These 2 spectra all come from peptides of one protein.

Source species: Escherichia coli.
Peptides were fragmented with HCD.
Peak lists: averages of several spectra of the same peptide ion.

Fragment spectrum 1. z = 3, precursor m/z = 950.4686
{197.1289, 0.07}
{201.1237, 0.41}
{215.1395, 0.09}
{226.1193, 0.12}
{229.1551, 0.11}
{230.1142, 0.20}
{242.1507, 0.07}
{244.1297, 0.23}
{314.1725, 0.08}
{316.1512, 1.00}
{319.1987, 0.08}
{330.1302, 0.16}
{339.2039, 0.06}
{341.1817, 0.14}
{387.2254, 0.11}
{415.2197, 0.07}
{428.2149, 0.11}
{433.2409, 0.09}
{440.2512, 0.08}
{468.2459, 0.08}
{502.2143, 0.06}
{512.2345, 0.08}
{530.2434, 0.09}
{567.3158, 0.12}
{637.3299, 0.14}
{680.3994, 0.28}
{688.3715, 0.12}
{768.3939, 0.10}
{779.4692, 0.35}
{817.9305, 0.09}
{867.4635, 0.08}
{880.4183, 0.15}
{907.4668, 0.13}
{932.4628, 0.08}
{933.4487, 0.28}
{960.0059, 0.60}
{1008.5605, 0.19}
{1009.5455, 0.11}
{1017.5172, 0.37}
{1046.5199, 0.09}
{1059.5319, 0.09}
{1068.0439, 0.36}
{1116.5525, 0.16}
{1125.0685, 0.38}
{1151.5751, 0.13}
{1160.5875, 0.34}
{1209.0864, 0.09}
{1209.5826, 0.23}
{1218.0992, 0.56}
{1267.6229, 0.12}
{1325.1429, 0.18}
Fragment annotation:
y3+: 319.1987
y4+: 433.2409
y6+: 637.3299
y8+: 880.4183
y11+: 1151.5751
y14++: 768.3939
y15++: 817.9305
y16++: 867.4635
y18++: 960.0059
y19++: 1017.5172
y20++: 1068.0439
y21++: 1125.0685
y22++: 1160.5875
y23++: 1218.0992
y24++: 1267.6229
y25++: 1325.1429
b2+: 201.1237
b3+: 316.1512
b4+: 415.2197
b5+: 530.2434
b23++: 1209.0864
y10-H2O+: 1046.5199
y20-NH3++: 1059.5319
y21-NH3++: 1116.5525
y23-NH3++: 1209.5826
b5-H2O+: 512.2345
a4+: 387.2254
int. DVD: 330.1302
int. AINE: 428.2149
Suggested sequence: SLDVDANTN(+0.98)GQVVIRDSAINEGFNTAK (0.99)

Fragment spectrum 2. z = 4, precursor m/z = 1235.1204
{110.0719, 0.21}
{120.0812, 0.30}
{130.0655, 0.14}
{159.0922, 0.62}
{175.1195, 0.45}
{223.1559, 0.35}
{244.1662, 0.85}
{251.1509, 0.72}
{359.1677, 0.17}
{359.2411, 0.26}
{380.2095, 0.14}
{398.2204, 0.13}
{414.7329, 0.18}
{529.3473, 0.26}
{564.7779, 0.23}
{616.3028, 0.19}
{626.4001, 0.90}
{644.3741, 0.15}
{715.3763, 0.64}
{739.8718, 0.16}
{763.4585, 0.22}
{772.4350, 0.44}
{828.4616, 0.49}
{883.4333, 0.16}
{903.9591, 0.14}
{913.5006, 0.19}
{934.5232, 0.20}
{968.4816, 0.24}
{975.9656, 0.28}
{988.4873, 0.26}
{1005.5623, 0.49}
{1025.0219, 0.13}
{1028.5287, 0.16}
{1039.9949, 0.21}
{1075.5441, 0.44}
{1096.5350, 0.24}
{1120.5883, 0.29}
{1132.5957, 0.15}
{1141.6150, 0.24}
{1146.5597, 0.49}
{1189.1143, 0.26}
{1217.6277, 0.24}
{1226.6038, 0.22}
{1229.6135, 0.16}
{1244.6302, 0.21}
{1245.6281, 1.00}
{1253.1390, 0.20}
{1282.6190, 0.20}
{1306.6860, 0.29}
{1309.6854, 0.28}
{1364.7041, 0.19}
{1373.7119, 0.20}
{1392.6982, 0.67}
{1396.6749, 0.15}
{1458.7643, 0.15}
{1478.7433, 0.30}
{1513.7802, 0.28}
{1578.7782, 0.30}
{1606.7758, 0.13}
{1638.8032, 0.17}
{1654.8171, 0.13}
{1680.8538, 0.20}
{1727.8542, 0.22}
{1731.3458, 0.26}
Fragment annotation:
y1+: 175.1195
y3+: 359.2411
y5+: 529.3473
y6+: 626.4001
y7+: 763.4585
y9+: 934.5232
y10+: 1005.5623
y11+: 1120.5883
y13+: 1306.6860
y15+: 1478.7433
y15++: 739.8718
y18++: 903.9591
y19++: 968.4816
y20++: 1025.0219
y23++: 1189.1143
y24++: 1253.1390
y25++: 1309.6854
y26++: 1373.7119
y28++: 1458.7643
b3+: 359.1677
b6+: 616.3028
b7+: 715.3763
b8+: 828.4616
b8++: 414.7329
b9+: 988.4873
b11+: 1146.5597
b12+: 1245.6281
b13+: 1392.6982
b14+: 1578.7782
b19++: 1039.9949
b20++: 1096.5350
y24-NH3++: 1244.6302
y26-H2O++: 1364.7041
b11-H2O++: 564.7779
a12+: 1217.6277
immonium H: 110.0719
immonium F: 120.0812
immonium W: 159.0922
Suggested sequence: RSDSIGVLC(+57.02)SAVFWSQNNGLQLQNLTIENTLGDSVDAGNHPAVALR (0.99)

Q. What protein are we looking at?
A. Putative acyl-CoA thioester hydrolase YbhC (ybhC, P46130).

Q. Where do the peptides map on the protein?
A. RSDSIGVLCSAVFWSQNNGLQLQNLTIENTLGDSVDAGNHPAVALR (189-234), SLDVDANTNGQVVIRDSAINEGFNTAK (346-372).

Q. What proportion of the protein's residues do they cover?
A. 17% of the protein: 73 of 427 residues.